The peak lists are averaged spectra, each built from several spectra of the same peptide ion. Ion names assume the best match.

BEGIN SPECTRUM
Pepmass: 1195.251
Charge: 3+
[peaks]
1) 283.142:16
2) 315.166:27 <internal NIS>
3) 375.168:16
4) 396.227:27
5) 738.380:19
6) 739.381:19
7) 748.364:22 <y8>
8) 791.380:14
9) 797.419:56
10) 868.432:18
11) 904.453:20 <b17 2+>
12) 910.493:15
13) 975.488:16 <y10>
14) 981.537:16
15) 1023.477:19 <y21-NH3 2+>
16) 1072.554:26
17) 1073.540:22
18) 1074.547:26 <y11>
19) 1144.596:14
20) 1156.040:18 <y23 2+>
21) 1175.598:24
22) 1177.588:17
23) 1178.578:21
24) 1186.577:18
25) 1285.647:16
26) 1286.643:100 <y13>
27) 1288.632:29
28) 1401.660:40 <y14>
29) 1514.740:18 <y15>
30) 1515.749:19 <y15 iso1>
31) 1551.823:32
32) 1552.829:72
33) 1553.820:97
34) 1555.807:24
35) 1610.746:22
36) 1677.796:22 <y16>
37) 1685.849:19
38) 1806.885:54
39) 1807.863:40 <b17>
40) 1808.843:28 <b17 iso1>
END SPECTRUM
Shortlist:
- N(deam)PALITM(ox)FDRPTFSAGAVYIDPDVNISGTSPSGR - 80%
- NPALITM(ox)FDRPTFSAGAVYIDPDVN(deam)ISGTSPSGR - 5%
Source protein: Long-chain fatty acid transport protein (fadL, P10384) | Species: Escherichia coli

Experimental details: Taxonomy: Escherichia coli. MS/MS fragmentation: HCD.